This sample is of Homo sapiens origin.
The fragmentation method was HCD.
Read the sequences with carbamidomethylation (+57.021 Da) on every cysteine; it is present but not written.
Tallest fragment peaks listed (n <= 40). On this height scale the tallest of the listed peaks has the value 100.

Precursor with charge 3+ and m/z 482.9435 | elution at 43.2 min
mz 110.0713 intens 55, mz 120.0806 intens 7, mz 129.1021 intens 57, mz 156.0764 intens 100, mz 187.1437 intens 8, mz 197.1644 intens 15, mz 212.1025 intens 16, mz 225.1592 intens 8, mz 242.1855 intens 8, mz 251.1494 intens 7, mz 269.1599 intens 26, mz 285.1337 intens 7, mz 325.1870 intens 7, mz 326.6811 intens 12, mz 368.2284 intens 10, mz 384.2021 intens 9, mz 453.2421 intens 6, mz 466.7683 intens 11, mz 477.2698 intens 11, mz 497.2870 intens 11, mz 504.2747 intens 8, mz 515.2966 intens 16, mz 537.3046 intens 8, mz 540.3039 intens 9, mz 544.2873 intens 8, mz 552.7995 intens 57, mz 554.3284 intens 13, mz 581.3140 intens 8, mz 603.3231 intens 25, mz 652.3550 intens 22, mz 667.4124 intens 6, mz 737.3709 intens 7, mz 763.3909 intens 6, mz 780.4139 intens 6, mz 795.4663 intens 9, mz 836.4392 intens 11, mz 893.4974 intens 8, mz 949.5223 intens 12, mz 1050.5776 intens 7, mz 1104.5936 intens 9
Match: KLTPNLQHFVLH (prob. 99%)
Modified residues: none; Formula: C68H107N19O16; Theoretical neutral mass: 1445.8143 Da; Bond coverage: 10 of 11; Protein match: Rab proteins geranylgeranyltransferase component A 2 (CHML, P26374); Residues: 330-341; Taxon: Homo sapiens; Neutral mass: 1445.809 Da; Order taken from the database: K1-L2
Assignments:
immonium H	110.0713
immonium F	120.0806
y1	156.0764
int PN	212.1025
b2-NH3	225.1592
b2	242.1855
y2-H2O	251.1494
y2	269.1599
int HF	285.1337
int PNL	325.1870
y5++	326.6811
y3	368.2284
int HFV	384.2021
int PNLQ	453.2421
b8++	466.7683
parent-NH3+++	477.2698
y4-H2O	497.2870
y8++	504.2747
y4	515.2966
b5-NH3	537.3046
b9++	540.3039
y9-NH3++	544.2873
y9++	552.7995
b5	554.3284
y10++	603.3231
y5	652.3550
b6	667.4124
int PNLQHF	737.3709
y6-NH3	763.3909
y6	780.4139
b7	795.4663
y7	893.4974
y9	1104.5936